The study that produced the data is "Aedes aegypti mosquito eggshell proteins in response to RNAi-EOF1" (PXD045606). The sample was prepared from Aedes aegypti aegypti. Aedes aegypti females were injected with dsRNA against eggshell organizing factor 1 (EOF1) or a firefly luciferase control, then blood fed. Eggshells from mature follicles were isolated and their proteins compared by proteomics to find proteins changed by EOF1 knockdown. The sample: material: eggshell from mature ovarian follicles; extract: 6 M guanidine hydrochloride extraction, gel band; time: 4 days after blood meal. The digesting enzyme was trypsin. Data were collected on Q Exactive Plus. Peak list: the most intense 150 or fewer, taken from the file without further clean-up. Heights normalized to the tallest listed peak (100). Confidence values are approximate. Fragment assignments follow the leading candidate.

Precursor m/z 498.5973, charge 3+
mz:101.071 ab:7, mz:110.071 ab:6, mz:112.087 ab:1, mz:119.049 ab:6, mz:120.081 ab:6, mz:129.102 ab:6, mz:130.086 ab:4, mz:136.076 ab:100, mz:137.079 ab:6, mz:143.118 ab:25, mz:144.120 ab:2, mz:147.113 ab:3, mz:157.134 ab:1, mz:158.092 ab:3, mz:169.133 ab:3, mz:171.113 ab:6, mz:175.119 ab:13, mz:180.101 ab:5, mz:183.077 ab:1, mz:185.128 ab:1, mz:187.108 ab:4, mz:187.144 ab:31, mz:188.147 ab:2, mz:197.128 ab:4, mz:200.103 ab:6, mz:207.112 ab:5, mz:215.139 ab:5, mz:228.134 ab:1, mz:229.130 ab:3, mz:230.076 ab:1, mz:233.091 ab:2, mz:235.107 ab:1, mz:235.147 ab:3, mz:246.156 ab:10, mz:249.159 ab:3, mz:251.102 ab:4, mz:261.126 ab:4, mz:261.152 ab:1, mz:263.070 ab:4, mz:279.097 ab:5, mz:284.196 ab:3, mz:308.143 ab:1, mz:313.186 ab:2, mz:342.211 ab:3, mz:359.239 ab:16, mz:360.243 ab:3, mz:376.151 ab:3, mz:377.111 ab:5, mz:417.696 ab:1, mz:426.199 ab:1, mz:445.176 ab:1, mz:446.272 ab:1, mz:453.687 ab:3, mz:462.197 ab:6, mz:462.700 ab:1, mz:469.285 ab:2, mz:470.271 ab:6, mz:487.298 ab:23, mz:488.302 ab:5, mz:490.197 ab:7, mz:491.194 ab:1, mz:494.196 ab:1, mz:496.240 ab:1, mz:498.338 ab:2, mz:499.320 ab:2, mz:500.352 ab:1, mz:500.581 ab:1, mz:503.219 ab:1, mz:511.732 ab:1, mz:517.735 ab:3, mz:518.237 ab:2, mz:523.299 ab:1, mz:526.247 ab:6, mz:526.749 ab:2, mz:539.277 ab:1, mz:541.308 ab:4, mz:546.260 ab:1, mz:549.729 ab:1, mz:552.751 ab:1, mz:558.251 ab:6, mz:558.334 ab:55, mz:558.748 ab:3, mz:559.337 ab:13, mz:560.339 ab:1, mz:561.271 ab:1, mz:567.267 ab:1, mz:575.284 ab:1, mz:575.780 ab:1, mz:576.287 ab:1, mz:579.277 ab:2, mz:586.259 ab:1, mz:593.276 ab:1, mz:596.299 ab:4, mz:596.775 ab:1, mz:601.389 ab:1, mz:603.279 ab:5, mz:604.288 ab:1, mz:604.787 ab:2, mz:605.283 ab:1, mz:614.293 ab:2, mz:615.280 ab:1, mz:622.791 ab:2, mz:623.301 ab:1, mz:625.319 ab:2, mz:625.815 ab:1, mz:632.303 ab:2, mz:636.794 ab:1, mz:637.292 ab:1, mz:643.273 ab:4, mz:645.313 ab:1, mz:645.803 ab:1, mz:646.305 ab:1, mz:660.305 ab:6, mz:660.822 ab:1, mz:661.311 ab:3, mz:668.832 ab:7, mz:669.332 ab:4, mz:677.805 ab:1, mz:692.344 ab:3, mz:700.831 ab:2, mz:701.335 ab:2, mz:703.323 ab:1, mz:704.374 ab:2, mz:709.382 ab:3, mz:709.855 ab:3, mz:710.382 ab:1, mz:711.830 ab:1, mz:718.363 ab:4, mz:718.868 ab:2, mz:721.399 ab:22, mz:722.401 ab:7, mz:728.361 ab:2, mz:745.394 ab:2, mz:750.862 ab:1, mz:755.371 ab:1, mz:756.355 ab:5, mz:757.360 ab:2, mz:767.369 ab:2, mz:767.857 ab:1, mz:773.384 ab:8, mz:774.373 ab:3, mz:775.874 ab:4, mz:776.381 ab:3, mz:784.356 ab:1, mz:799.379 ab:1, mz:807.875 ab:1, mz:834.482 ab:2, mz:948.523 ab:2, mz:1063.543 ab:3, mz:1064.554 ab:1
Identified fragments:
y1: 175.119
y2: 246.156
y3: 359.239
y4: 487.298
y5: 558.334
y6: 721.399
y7: 834.482
y8: 948.523
y9: 1063.543
b2: 171.113
b3: 284.196
b5: 546.260
b6: 660.305
b7: 773.384
y1-NH3: 158.092
y2-NH3: 229.130
y3-NH3: 342.211
y4-H2O: 469.285
y4-NH3: 470.271
y5-NH3: 541.308
y6-NH3: 704.374
b6-CH4SO: 596.299
b6-NH3: 643.273
b7-CH4SO: 709.382
b7-H2O: 755.371
b7-NH3: 756.355
a2: 143.118
a6: 632.303
a7: 745.394
internal LA-CO: 157.134
internal LA: 185.128
internal AQ: 200.103
internal YA-CO: 207.112
internal NL: 228.134
internal DN: 230.076
internal YA: 235.107
internal LM[+15.9949]: 261.126
internal M[+15.9949]D: 263.070
internal AQL: 313.186
internal LM[+15.9949]D: 376.151
internal M[+15.9949]DN: 377.111
internal LM[+15.9949]DN: 490.197
imm. Q: 101.071
imm. R-NH3: 112.087
imm. Y: 136.076
imm. Y isotope: 137.079
a2 isotope: 144.120
y3 isotope: 360.243
y4 isotope: 488.302
y5 isotope: 559.337
y5 2nd isotope: 560.339
b6 isotope: 661.311
b7-CH4SO isotope: 710.382
y6 isotope: 722.401
b7-NH3 isotope: 757.360
y9 isotope: 1064.554
Possible identities:
#1 GILM[+15.9949]DNLYAQLAR - 0.99
Mods: oxidation on M4; Theoretical neutral mass: 1492.7708 Da; Precursor error: -0.5 ppm; Intensity explained: 65%; Backbone bonds with an ion: 11 of 12; Organism: Aedes aegypti; Measured neutral mass: 1492.770 Da